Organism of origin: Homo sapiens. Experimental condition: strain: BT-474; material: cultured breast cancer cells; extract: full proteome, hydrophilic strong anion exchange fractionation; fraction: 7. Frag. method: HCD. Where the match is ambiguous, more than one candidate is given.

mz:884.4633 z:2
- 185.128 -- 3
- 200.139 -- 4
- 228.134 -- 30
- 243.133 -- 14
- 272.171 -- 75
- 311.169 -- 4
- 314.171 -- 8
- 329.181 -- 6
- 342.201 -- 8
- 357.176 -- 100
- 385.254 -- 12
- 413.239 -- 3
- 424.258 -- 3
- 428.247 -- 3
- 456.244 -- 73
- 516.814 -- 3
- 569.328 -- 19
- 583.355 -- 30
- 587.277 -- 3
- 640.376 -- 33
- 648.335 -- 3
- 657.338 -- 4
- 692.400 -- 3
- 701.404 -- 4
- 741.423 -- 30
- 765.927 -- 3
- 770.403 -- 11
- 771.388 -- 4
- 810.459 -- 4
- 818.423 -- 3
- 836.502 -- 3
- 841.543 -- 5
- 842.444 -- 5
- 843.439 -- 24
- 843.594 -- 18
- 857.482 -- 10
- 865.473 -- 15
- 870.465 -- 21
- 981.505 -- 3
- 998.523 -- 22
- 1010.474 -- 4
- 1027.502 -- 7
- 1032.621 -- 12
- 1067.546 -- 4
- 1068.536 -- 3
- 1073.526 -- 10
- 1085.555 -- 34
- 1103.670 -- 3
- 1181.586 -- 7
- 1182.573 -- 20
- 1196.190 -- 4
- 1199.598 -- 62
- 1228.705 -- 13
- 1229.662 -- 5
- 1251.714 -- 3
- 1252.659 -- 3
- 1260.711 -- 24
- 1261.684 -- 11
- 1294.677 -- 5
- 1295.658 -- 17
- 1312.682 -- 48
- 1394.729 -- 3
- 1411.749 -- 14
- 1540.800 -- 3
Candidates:
#1 [Carbamyl]-ALEVLNSQETGPTLPR (99%)
Modified residues: carbamylation on the N-terminus
Calculated monoisotopic mass: 1766.9163 Da
Mass error: -2.4 ppm
Explained intensity: 77%
Source protein: Protein enabled homolog (ENAH, Q8N8S7)
Location: 107-122
Observed mass: 1766.912 Da
Order not fixed by the main ion series: A1-L2, P12-T13, P15-R16
Labelled peaks:
ion	m/z
b3	357.176
y2	272.171
b4	456.244
y11	1199.598
y12	1312.682
y10	1085.555
y6	640.376
y5	583.355
b2	228.134
y7	741.423
y9	998.523
y8	870.465
y11-NH3	1182.573
b5	569.328
y12-NH3	1295.658
internal-LE	243.133
y13	1411.749
y3	385.254
b7	770.403
internal-LEV	342.201
y11-H2O	1181.586
b9	1027.502
a3	329.181
y12-H2O	1294.677
y10-H2O	1067.546
b9-NH3	1010.474
a2	200.139
y14	1540.800
y13-NH3	1394.729
y9-NH3	981.505
a4	428.247
y10-NH3	1068.536
y12-NH3++	648.335